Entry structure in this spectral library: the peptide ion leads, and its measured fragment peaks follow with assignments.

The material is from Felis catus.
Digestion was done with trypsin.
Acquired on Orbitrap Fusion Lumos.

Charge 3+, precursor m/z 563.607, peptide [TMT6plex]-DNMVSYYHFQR
104.053	162	immonium M
110.071	575	immonium H
120.081	125	immonium F
136.076	802	immonium Y
175.119	327	y1
178.239	185	?
221.128	235	?
230.170	372	cleaved tag
294.156	250	y4 2+
301.130	108	internal YH
303.177	118	y2
315.183	85	?
319.173	247	?
329.161	147	?
343.254	109	?
345.176	88	?
345.197	91	b1
357.157	182	?
375.688	82	y5 2+
376.276	319	?
388.695	102	?
400.276	280	?
417.302	247	?
431.245	90	a2
432.257	230	?
450.247	383	y3
459.240	931	b2
479.772	119	?
483.811	94	?
500.341	116	?
505.320	98	?
528.335	999	?
531.835	369	?
542.297	422	?
549.830	226	?
552.274	87	?
587.305	670	y4
590.281	932	b3
592.287	297	?
599.411	83	?
617.855	228	?
619.376	165	?
627.403	406	?
661.354	94	a4
667.391	235	?
689.344	572	b4
696.424	119	?
714.436	82	?
720.424	152	?
746.362	546	?
750.369	435	y5
758.369	337	b5-H2O
776.381	452	b5
861.386	176	?
878.494	171	?
911.452	113	a6
913.434	193	y6
921.434	129	b6-H2O
939.445	194	b6
975.433	165	?
1000.464	546	y7
1062.459	111	?
1077.573	90	?
1102.506	153	b7
Estimated confidence: 99%

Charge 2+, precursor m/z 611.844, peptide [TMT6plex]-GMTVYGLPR
108.918	49	?
110.005	52	?
110.071	226	?
112.087	140	immonium R-NH3
113.071	57	?
115.086	114	?
115.939	62	?
116.669	61	?
136.075	396	immonium Y
147.507	68	?
155.118	168	?
155.125	73	?
160.722	69	?
175.118	266	y1
183.149	329	?
203.121	155	?
211.144	120	?
227.338	105	?
230.170	459	cleaved tag
240.770	76	?
246.126	177	?
248.180	137	?
250.977	83	?
252.302	73	?
255.144	456	y2-NH3
272.171	160	y2
287.191	190	b1
308.106	113	?
343.254	133	?
369.400	89	?
371.173	232	?
376.276	201	?
418.226	95	b2
452.717	101	?
489.356	134	?
512.672	145	?
519.278	231	b3
579.860	206	?
590.345	112	?
605.338	163	y5
609.778	100	?
618.346	591	b4
675.863	305	?
694.351	221	?
781.411	190	b5
805.454	141	y7
838.429	921	b6
923.519	212	a7
951.512	458	b7
959.445	117	?
960.451	242	?
993.512	260	?
1024.510	115	?
1064.548	588	?
1065.548	999	?
1066.565	143	?
1067.563	525	?
1121.552	430	?
Estimated confidence: 99%